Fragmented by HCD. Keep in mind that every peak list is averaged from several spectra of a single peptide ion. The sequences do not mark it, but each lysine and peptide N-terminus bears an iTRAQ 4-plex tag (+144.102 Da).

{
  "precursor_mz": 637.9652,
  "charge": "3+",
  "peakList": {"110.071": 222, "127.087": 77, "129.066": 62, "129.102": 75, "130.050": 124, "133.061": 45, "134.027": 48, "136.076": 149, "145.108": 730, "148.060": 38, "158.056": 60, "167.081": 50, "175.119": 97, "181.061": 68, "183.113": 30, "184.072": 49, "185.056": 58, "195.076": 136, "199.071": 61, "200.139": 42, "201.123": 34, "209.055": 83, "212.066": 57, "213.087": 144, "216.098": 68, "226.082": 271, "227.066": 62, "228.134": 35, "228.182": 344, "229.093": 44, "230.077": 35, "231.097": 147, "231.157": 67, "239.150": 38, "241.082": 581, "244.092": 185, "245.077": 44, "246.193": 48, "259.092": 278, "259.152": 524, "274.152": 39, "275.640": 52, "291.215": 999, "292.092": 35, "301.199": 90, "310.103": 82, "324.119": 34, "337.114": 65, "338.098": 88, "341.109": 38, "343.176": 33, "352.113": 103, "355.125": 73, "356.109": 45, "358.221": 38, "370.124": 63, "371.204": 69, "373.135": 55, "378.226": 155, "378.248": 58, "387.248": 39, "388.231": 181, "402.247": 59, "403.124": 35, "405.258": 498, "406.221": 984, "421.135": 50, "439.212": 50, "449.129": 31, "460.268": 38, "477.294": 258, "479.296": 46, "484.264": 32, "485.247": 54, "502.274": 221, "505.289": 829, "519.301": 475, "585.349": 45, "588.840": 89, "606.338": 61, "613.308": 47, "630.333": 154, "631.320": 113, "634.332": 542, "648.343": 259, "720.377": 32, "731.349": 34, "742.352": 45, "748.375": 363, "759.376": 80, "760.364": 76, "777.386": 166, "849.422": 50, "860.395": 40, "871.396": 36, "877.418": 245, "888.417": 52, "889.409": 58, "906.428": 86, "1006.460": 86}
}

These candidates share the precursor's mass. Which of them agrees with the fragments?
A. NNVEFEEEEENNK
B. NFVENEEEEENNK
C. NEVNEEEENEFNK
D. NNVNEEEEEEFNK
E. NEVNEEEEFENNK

Answer: B, NFVENEEEEENNK.

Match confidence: 0.99
Assigned peaks: 291.215 (y1), 405.258 (y2), 519.301 (y3), 648.343 (y4), 777.386 (y5), 906.428 (y6), 259.152 (b1), 406.221 (b2), 505.289 (b3), 634.332 (b4), 748.375 (b5), 877.418 (b6), 1006.460 (b7), 387.248 (y2-18), 388.231 (y2-17), 502.274 (y3-17), 630.333 (y4-18), 631.320 (y4-17), 759.376 (y5-18), 760.364 (y5-17), 888.417 (y6-18), 889.409 (y6-17), 731.349 (b5-17), 860.395 (b6-17), 231.157 (a1), 378.226 (a2), 477.294 (a3), 606.338 (a4), 720.377 (a5), 849.422 (a6), 216.098 (int EN-28), 226.082 (int EN-18), 229.093 (int NN), 231.097 (int EE-28), 241.082 (int EE-18), 244.092 (int EN), 259.092 (int EE), 355.125 (int ENE-18), 373.135 (int ENE), 145.108 (tag ion)